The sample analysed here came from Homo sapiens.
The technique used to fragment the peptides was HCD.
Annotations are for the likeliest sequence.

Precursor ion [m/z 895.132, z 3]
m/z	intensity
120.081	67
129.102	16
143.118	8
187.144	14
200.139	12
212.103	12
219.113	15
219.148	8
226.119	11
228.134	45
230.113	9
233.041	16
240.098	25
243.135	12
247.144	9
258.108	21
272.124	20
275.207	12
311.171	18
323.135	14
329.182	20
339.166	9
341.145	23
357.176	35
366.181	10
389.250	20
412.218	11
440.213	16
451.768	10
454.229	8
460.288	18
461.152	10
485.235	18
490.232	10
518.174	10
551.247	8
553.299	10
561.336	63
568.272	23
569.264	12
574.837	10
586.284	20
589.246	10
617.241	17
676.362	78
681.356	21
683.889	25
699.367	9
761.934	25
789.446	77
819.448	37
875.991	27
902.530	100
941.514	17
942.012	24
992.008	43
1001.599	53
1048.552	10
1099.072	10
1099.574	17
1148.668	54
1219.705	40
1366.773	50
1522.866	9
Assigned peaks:
mz,ion
120.08,imm F
129.10,y1-18
143.12,a2
212.10,QT-18 internal
219.11,FA internal
219.15,VF-28 internal
230.11,QT internal
240.10,EQ-18 internal
243.14,IE internal
247.14,VF internal
258.11,EQ internal
272.12,DGV internal
275.21,y2
366.18,FAF internal
389.25,y3
451.77,y8^2
460.29,y4
561.34,y5
574.84,y10^2
676.36,y6
683.89,y12^2
761.93,y14^2
789.45,y7
819.45,y15^2
875.99,y16^2
902.53,y8
941.51,y17^2
942.01,y17^2 isotope
1001.60,y9
1148.67,y10
1219.71,y11
1366.77,y12
1522.87,y14
Likeliest peptide: GIEQTIC(cam)MLDGVFAFVLLDTANKK - firm
Calculated monoisotopic mass: 2682.3761 Da; Share of listed intensity explained: 66%; From protein: Asparagine synthetase [glutamine-hydrolyzing] (ASNS, P08243); Protein positions: 109-132; Taxon: Homo sapiens; Measured neutral mass: 2682.374 Da; Residues the ladder does not order: G1-C7, G11-V12